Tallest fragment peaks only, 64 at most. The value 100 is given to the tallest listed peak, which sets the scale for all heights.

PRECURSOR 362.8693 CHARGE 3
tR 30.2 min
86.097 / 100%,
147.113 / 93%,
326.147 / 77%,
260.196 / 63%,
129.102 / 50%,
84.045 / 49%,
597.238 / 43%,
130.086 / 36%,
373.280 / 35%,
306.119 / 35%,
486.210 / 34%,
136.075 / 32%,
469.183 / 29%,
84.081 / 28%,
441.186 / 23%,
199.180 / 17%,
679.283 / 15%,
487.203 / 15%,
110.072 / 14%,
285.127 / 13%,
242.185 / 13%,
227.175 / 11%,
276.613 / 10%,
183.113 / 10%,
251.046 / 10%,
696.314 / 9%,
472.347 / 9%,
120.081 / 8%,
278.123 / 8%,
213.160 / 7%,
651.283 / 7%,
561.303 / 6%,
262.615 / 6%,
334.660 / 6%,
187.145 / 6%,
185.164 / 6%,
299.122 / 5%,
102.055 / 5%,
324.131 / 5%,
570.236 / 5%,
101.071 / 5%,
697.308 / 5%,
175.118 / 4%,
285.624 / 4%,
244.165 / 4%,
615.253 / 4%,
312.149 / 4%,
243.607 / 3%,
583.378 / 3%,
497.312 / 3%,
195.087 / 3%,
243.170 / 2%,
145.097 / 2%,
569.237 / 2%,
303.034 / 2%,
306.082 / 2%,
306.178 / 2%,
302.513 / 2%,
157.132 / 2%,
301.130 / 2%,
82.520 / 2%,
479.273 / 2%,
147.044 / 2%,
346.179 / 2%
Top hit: EGHYQVILK (0.99)
Modifications: none; Error: -0.8 ppm; Explained intensity: 74%; Protein match: Phenoloxidase-activating factor 2 (100114842, A0A7M6ULQ6); Position in protein: 312-320; Protein's organism: Nasonia vitripennis; Neutral mass: 1085.586 Da
Fragment assignments:
86.097 / 100% [immonium L/I],
147.113 / 93% [y1],
326.147 / 77% [unassigned],
260.196 / 63% [y2],
129.102 / 50% [y1-H2O],
84.045 / 49% [immonium E-H2O],
597.238 / 43% [b5-H2O],
130.086 / 36% [y1-NH3],
373.280 / 35% [y3],
306.119 / 35% [b3-H2O],
486.210 / 34% [internal GHYQ],
136.075 / 32% [immonium Y],
469.183 / 29% [b4-H2O],
84.081 / 28% [immonium K-NH3],
441.186 / 23% [unassigned],
199.180 / 17% [internal IL-CO],
679.283 / 15% [unassigned],
487.203 / 15% [unassigned],
110.072 / 14% [immonium H],
285.127 / 13% [unassigned],
242.185 / 13% [y2-H2O],
227.175 / 11% [internal IL],
276.613 / 10% [unassigned],
183.113 / 10% [unassigned],
251.046 / 10% [unassigned],
696.314 / 9% [b6-H2O],
472.347 / 9% [y4],
120.081 / 8% [unassigned],
278.123 / 8% [unassigned],
213.160 / 7% [internal VI],
651.283 / 7% [unassigned],
561.303 / 6% [unassigned],
262.615 / 6% [unassigned],
334.660 / 6% [unassigned],
187.145 / 6% [y3^2],
185.164 / 6% [internal VI-CO],
299.122 / 5% [b5-H2O^2],
102.055 / 5% [a1],
324.131 / 5% [b3],
570.236 / 5% [unassigned],
101.071 / 5% [immonium Q],
697.308 / 5% [unassigned],
175.118 / 4% [unassigned],
285.624 / 4% [unassigned],
244.165 / 4% [unassigned],
615.253 / 4% [b5],
312.149 / 4% [unassigned],
243.607 / 3% [unassigned],
583.378 / 3% [y5-NH3],
497.312 / 3% [unassigned],
195.087 / 3% [internal GH],
243.170 / 2% [y2-NH3],
145.097 / 2% [unassigned],
569.237 / 2% [unassigned],
303.034 / 2% [unassigned],
306.082 / 2% [unassigned],
306.178 / 2% [unassigned],
302.513 / 2% [unassigned],
157.132 / 2% [unassigned],
301.130 / 2% [internal HY],
82.520 / 2% [unassigned],
479.273 / 2% [y8^2],
147.044 / 2% [unassigned],
346.179 / 2% [unassigned]

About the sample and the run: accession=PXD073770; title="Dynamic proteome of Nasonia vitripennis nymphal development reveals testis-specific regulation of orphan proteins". Organism of origin: Nasonia vitripennis. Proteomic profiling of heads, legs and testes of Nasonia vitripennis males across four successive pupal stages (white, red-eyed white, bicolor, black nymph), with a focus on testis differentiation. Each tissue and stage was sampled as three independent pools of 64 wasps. enzyme=trypsin. Note that the instrument was Q Exactive HF.